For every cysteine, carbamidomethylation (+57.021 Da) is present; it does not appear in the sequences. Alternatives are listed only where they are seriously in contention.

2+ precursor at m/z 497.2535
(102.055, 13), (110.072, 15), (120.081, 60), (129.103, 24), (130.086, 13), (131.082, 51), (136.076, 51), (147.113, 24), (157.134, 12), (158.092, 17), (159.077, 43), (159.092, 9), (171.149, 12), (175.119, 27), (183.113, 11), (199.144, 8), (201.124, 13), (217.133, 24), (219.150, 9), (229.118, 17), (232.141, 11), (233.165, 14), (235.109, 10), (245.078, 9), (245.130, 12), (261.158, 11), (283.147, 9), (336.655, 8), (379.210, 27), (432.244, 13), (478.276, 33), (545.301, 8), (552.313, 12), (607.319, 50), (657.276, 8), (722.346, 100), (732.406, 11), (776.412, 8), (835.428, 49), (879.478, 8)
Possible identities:
#1 SALDEVFGR [99%]
Formula: C43H68N12O15
Monoisotopic mass: 992.4927 Da
Explained intensity: 60%
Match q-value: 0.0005
Observed mass: 992.492 Da
Ion assignments: 175.119 y(1); 232.141 y(2); 379.210 y(3); 478.276 y(4); 607.319 y(5); 722.346 y(6); 835.428 y(7); 159.077 b(2); 158.092 y(1)-NH3; 131.082 a(2); 201.124 LD-CO internal; 229.118 LD internal; 245.078 DE internal; 102.055 immonium E; 120.081 immonium F

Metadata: Peptides were produced with trypsin as the protease. The data were collected using HCD fragmentation.